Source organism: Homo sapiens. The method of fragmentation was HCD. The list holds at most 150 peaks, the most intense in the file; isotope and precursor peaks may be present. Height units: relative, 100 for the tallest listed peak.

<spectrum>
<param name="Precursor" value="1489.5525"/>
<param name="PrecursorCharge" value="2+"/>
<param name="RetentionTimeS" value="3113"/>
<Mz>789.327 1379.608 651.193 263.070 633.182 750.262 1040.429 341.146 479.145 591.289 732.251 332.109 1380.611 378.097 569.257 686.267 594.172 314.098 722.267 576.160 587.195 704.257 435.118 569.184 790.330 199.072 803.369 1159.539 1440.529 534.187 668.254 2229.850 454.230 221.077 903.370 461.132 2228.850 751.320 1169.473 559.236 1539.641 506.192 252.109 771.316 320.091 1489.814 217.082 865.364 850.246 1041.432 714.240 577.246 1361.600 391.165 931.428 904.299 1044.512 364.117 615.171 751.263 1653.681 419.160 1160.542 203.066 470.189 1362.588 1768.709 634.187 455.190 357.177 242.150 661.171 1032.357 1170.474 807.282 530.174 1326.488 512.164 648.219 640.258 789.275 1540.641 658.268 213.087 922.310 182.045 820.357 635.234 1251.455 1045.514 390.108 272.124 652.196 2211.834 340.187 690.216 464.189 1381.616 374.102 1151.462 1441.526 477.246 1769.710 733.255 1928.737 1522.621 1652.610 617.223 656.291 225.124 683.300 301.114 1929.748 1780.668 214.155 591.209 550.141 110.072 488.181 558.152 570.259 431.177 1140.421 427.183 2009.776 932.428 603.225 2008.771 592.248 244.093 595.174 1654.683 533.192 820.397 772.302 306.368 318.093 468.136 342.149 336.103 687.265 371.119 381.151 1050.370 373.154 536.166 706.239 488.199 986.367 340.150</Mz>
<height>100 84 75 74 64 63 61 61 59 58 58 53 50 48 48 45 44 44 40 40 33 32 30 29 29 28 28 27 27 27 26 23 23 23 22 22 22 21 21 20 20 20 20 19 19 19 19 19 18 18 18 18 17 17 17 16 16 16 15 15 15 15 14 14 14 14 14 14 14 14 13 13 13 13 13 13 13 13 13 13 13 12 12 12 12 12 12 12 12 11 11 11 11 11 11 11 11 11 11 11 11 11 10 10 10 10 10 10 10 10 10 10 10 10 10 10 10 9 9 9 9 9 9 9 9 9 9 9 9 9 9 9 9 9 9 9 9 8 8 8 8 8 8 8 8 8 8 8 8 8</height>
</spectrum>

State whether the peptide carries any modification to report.
Yes. Modification entry: oxidation on M4, carbamidomethylation on C11 and carbamidomethylation on C14.

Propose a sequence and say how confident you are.
1) DTDM[Oxidation]DGVGDQC[Carbamidomethyl]DNC[Carbamidomethyl]PLEHNPDQLDSD: confident, 99%

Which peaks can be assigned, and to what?
221.077: y2
336.103: y3
577.246: y5
789.327: y7
903.370: y8
1040.429: y9
1169.473: y10
1379.608: y12
1539.641: y13
1653.681: y14
1768.709: y15
1928.737: y16
2228.850: y19
217.082: b2
332.109: b3
479.145: b4
594.172: b5
651.193: b6
750.262: b7
807.282: b8
922.310: b9
1050.370: b10
203.066: y2-H2O
318.093: y3-H2O
431.177: y4-H2O
559.236: y5-H2O
771.316: y7-H2O
772.302: y7-NH3
1151.462: y10-H2O
1361.600: y12-H2O
1522.621: y13-NH3
2211.834: y19-NH3
199.072: b2-H2O
314.098: b3-H2O
461.132: b4-H2O
530.174: b5-CH4SO
576.160: b5-H2O
587.195: b6-CH4SO
633.182: b6-H2O
686.267: b7-CH4SO
732.251: b7-H2O
789.275: b8-H2O
904.299: b9-H2O
986.367: b10-CH4SO
1032.357: b10-H2O
722.267: a7
213.087: internal PD
214.155: internal QL-CO
242.150: internal QL
244.093: internal DQ
252.109: internal HN
263.070: internal DM[Oxidation]
272.124: internal DGV
301.114: internal GDQ
320.091: internal M[Oxidation]DG
340.187: internal PLE
341.146: internal PDQ
357.177: internal DQL
364.117: internal TDM[Oxidation]
378.097: internal DM[Oxidation]D
381.151: internal EHN
390.108: internal C[Carbamidomethyl]DN
419.160: internal M[Oxidation]DGV
435.118: internal DM[Oxidation]DG
454.230: internal PDQL
455.190: internal NPDQ
464.189: internal HNPD
477.246: internal PLEH
550.141: internal C[Carbamidomethyl]DNC[Carbamidomethyl]
569.257: internal PDQLD
591.289: internal PLEHN
656.291: internal PDQLDS
110.072: immonium H
342.149: internal PDQ 13C
570.259: internal PDQLD 13C
595.174: b5 13C
634.187: b6-H2O 13C
652.196: b6 13C
687.265: b7-CH4SO 13C
733.255: b7-H2O 13C
751.263: b7 13C
790.330: y7 13C
1041.432: y9 13C
1170.474: y10 13C
1380.611: y12 13C
1381.616: y12 13C2
1540.641: y13 13C
1654.683: y14 13C
1769.710: y15 13C
1929.748: y16 13C
2229.850: y19 13C

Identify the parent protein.
Thrombospondin-1 (THBS1, P07996), residues 823 to 848.